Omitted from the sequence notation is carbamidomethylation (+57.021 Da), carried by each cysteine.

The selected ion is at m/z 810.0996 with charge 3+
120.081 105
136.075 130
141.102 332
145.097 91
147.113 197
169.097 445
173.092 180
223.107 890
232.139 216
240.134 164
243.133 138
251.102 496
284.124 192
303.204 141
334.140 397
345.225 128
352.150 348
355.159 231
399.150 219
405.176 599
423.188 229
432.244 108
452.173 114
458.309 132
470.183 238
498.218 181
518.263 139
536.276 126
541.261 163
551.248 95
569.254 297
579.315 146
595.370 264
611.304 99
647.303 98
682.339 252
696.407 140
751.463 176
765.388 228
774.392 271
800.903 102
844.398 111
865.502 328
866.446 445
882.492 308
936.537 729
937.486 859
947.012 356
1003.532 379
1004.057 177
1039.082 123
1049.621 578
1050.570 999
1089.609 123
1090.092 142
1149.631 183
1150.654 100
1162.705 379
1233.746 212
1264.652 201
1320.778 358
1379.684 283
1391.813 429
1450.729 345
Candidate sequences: {"SYTALEGDTVASALIANGVHLLGR": "99%"}
Mods: none; Formula: C106H174N30O35; Precursor error: +0.5 ppm; Explained intensity: 52%; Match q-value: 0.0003; Residues whose order the peaks leave open: S1-Y2, G7-V10, G18-V19, G23-R24
Ion assignments:
120.081 105 ?
136.075 130 imm Y
141.102 332 ?
145.097 91 internal TA-28
147.113 197 ?
169.097 445 ?
173.092 180 internal TA
223.107 890 a2
232.139 216 y2
240.134 164 ?
243.133 138 internal LE
251.102 496 b2
284.124 192 ?
303.204 141 ?
334.140 397 b3-18
345.225 128 y3
352.150 348 b3
355.159 231 ?
399.150 219 ?
405.176 599 b4-18
423.188 229 b4
432.244 108 ?
452.173 114 ?
458.309 132 y4
470.183 238 ?
498.218 181 ?
518.263 139 b5-18
536.276 126 b5
541.261 163 ?
551.248 95 ?
569.254 297 ?
579.315 146 ?
595.370 264 y5
611.304 99 ?
647.303 98 b6-18
682.339 252 ?
696.407 140 y14^2
751.463 176 y7
765.388 228 ?
774.392 271 ?
800.903 102 ?
844.398 111 ?
865.502 328 y8
866.446 445 ?
882.492 308 y18^2
936.537 729 y9
937.486 859 ?
947.012 356 y19^2
1003.532 379 ?
1004.057 177 ?
1039.082 123 y21^2
1049.621 578 y10
1050.570 999 ?
1089.609 123 y22^2
1090.092 142 ?
1149.631 183 ?
1150.654 100 ?
1162.705 379 y11
1233.746 212 y12
1264.652 201 ?
1320.778 358 y13
1379.684 283 b14
1391.813 429 y14
1450.729 345 ?

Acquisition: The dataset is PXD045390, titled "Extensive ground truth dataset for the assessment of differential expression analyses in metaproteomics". The proteins had been digested by trypsin. Spectra were acquired by HCD fragmentation; the instrument was Orbitrap Exploris 480.